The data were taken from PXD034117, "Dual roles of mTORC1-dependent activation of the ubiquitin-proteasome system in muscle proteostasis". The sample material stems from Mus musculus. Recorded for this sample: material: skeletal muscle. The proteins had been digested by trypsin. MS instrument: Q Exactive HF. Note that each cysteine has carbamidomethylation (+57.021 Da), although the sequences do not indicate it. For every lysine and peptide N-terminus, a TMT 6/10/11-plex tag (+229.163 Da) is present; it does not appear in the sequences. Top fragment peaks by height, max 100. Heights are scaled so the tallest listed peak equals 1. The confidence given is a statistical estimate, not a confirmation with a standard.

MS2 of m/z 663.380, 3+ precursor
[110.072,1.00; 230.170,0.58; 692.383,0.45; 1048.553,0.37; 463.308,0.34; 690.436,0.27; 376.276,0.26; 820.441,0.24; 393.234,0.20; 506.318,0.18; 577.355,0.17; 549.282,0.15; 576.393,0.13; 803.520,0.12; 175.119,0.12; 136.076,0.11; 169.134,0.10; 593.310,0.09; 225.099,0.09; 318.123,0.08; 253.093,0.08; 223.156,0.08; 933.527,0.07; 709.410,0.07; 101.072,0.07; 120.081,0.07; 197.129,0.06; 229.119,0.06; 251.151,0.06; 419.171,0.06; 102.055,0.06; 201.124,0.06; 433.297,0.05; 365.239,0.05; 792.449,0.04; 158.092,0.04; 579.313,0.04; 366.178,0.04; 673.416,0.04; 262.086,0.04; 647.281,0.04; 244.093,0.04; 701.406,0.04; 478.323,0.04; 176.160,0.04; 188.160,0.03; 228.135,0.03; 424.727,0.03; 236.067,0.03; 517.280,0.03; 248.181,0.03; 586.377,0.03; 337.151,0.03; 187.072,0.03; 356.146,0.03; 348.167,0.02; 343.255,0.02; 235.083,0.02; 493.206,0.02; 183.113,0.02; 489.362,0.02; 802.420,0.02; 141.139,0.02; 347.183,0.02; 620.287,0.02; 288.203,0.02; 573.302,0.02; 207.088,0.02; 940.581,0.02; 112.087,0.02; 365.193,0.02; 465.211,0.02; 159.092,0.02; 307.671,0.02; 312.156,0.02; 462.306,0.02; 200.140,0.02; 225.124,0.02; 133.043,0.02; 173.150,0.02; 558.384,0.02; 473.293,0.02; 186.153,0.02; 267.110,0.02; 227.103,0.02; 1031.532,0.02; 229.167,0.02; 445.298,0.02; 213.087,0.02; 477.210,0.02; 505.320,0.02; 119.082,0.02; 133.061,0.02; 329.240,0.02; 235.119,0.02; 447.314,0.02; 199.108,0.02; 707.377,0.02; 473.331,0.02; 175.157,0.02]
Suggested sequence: YIADQLDHLNISK
Estimated probability: 0.99
Mods: only the fixed ones; Chemical formula: C84[13C]8H148N20[15N]2O26; Matched intensity: 73%; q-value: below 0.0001; Organism: Mus musculus
Peak assignments:
  376.276 y1
  463.308 y2
  576.393 y3
  690.436 y4
  803.520 y5
  940.581 y6
  393.234 b1
  506.318 b2
  577.355 b3
  692.383 b4
  820.441 b5
  933.527 b6
  1048.553 b7
  593.310 b8(2+)
  445.298 y2-18
  223.156 y2-18(2+)
  558.384 y3-18
  673.416 y4-17
  1031.532 b7-17
  365.239 a1
  478.323 a2
  792.449 a5
  183.113 int(IS-18)
  187.072 int(AD)
  200.140 int(LN-28)
  201.124 int(IS)
  225.099 int(DH-28)
  228.135 int(LN)
  229.119 int(LD)
  244.093 int(DQ)
  251.151 int(HL)
  253.093 int(DH)
  365.193 int(HLN)
  366.178 int(LDH)
  101.072 Q immonium
  110.072 H immonium
  136.076 Y immonium
  230.170 cleaved tag